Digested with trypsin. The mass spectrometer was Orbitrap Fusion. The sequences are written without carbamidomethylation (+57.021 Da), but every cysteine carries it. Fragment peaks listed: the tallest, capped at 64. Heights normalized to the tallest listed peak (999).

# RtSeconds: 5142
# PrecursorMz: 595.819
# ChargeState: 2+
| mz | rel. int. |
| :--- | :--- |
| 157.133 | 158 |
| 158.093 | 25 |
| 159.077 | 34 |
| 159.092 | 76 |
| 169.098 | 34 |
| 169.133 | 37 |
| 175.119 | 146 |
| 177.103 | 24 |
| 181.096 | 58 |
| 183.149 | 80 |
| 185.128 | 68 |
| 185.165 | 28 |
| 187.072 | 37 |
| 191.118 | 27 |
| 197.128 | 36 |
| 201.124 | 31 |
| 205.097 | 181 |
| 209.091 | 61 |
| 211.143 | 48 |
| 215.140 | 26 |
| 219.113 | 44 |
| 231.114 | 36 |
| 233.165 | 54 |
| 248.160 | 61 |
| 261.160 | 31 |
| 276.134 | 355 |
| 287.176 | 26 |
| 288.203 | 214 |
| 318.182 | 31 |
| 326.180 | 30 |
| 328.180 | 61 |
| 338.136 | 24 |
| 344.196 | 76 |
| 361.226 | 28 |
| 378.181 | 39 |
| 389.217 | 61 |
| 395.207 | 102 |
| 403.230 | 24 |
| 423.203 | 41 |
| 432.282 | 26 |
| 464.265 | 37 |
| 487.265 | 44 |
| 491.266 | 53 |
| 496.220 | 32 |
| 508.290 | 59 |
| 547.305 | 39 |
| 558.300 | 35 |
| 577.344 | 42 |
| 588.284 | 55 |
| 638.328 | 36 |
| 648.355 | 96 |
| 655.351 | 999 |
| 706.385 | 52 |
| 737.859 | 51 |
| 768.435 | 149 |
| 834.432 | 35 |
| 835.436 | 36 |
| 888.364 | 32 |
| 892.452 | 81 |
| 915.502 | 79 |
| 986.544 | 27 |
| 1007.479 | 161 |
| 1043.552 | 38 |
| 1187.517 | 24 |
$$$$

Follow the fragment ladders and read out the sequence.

With m/z 595.819 and charge 2+, the precursor has a neutral mass of 1189.623 Da.

y series from the C-terminal end, starting value H2O + H+ (19.018):
y1 175.119: +156.101 = R
y ion 487.265: +312.146 = an open gap
y ion 558.300: +71.035 = A
y ion 655.351: +97.051 = P
y ion 768.435: +113.084 = L/I
y ion 915.502: +147.067 = F
y ion 986.544: +71.042 = A
y ion 1043.552: +57.008 = G
Last y ion to whole peptide (MH+): 147.08 = F

b ladder as read from the N-terminus, with a proton (1.007) as the base:
b2 205.097: +204.090 = a mass that would fit F + G
b3 276.134: +71.037 = A
b4 423.203: +147.069 = F

Reading, N- to C-terminus: FGAFLPA<gap 312.146>R (unresolved stretches are given as masses). Leu and Ile weigh the same, so both are written L.

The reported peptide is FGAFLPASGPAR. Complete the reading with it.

The gap of 312.146 is SGPA, calculated 312.143.
Total: 1189.624 Da calculated, 1189.623 Da from the precursor.

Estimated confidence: 0.99
Labelled peaks:
158.09,y1-NH3
159.08,internal AS
169.10,internal PA
175.12,y1
177.10,a2
183.15,internal LP-CO
191.12,internal AF-CO
205.10,b2
211.14,internal LP
219.11,internal AF
233.17,internal FL-CO
261.16,internal FL
276.13,b3
326.18,y3-NH3
328.18,y7++
389.22,internal GAFL
395.21,a4
423.20,b4
487.27,y5
558.30,y6
638.33,y7-NH3
655.35,y7
768.44,y8
915.50,y9
986.54,y10
1043.55,y11